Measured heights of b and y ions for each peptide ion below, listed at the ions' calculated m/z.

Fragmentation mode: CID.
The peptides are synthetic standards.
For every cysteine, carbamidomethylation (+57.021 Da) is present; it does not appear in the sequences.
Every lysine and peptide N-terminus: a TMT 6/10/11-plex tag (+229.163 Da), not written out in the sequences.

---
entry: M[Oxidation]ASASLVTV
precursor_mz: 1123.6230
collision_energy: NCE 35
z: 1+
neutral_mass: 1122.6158
mass_to_charge: [377.206,448.243,535.275,606.312,693.344,806.428,905.496,1006.544]
RelativeIntensity: [20,20,30,70,110,360,999,380]
ion: ["b1+","b2+","b3+","b4+","b5+","b6+","b7+","b8+"]

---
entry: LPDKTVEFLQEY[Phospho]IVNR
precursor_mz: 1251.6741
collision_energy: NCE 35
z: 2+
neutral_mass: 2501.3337
mass_to_charge: [388.230,440.307,501.314,555.334,557.768,631.302,694.913,695.824,744.344,745.358,751.455,795.882,815.484,873.387,880.006,912.592,974.511,1001.445,1013.640,1032.024,1058.063,1080.551,1107.597,1112.708,1114.529,1164.618,1241.751,1261.598,1388.819,1390.640,1489.709,1501.903,1590.756,1629.962,1759.004,1948.014]
RelativeIntensity: [10,30,50,440,30,40,20,40,160,70,60,30,50,170,120,160,709,130,190,709,190,999,140,300,260,320,60,210,180,110,110,220,130,120,140,230]
ion: ["y3+","b2+","y4+","b3+","y8++","y9++","b8++","y10++","y5+","y11++","b9++","y12++","b10++","y6+","b11++","b4+","y13++","y7+","b5+","y14++","b13++","y15++","b14++","b6+","y8+","b15++","b7+","y9+","b8+","y10+","y11+","b9+","y12+","b10+","b11+","y13+"]

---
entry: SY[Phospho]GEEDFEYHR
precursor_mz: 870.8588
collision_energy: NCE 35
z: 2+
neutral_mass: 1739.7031
mass_to_charge: [312.178,317.202,376.180,475.241,560.232,562.736,604.284,617.253,746.296,751.352,783.803,875.339,990.365,995.422,1124.464,1137.434,1181.486,1266.476,1424.516,1429.540,1566.599]
RelativeIntensity: [30,30,40,280,130,10,70,70,150,999,40,50,869,100,20,60,80,190,20,90,150]
ion: ["y2+","b1+","y5++","y3+","b2+","y8++","y4+","b3+","b4+","y5+","b10++","b5+","b6+","y7+","y8+","b7+","y9+","b8+","y10+","b9+","b10+"]

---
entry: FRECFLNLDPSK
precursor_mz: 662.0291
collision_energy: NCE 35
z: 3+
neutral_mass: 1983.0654
mass_to_charge: [280.684,376.276,377.239,463.308,541.786,560.361,598.808,655.350,675.387,712.863,788.472,804.424,804.906,902.514,1082.565,1196.608,1424.719]
RelativeIntensity: [30,70,10,30,60,699,120,30,50,999,20,10,20,10,10,10,20]
ion: ["y3++","y1+","b1+","y2+","b6++","y3+","b7++","b8++","y4+","b9++","y5+","y11++","b11++","y6+","b6+","b7+","b9+"]

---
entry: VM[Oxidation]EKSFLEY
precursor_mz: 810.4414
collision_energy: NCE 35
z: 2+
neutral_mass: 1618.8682
mass_to_charge: [329.239,476.274,481.791,525.307,598.841,605.317,646.326,655.383,719.904,962.575,1015.566,1049.607,1144.609,1291.644,1309.759]
RelativeIntensity: [80,10,30,60,250,60,10,460,999,10,120,10,40,60,10]
ion: ["b1+","b2+","b4++","b5++","b6++","b3+","y8++","b7++","b8++","b4+","y6+","b5+","y7+","y8+","b7+"]

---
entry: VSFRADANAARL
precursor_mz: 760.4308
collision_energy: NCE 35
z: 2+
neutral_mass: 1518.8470
mass_to_charge: [329.239,401.214,416.271,430.277,453.256,488.774,544.320,545.796,552.799,563.339,581.314,596.315,615.357,616.833,694.883,719.440,730.384,790.477,801.421,905.504,976.541,1090.584,1161.621,1191.623,1232.658]
RelativeIntensity: [40,20,20,20,70,20,10,20,20,20,60,20,909,280,889,70,420,20,70,999,20,20,20,10,60]
ion: ["b1+","y8++","b2+","y4+","b6++","b7++","y5+","b8++","y10++","b3+","b9++","y11++","y6+","b10++","b11++","b4+","y7+","b5+","y8+","b6+","b7+","b8+","b9+","y11+","b10+"]

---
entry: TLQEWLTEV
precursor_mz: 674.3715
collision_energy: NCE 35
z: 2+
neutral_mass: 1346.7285
mass_to_charge: [247.129,348.177,444.302,461.261,572.361,647.340,701.403,887.482,1000.567,1101.614]
RelativeIntensity: [154,384,154,230,230,769,230,384,999,615]
ion: ["y2+","y3+","b2+","y4+","b3+","y5+","b4+","b5+","b6+","b7+"]

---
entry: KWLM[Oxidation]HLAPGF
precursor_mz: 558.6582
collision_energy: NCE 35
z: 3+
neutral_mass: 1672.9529
mass_to_charge: [223.108,320.160,321.174,391.198,504.282,517.317,544.273,585.847,587.428,642.389,677.907,754.944]
RelativeIntensity: [10,380,70,50,20,20,20,100,10,140,999,10]
ion: ["y2+","y3+","y6++","y4+","y5+","b4++","y9++","b5++","b1+","b6++","b7++","b9++"]

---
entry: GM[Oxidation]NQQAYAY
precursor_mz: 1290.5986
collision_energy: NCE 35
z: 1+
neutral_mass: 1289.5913
mass_to_charge: [676.329,804.387,857.379,875.424,1038.488,1109.525]
RelativeIntensity: [90,320,260,440,879,999]
ion: ["b4+","b5+","y7+","b6+","b7+","b8+"]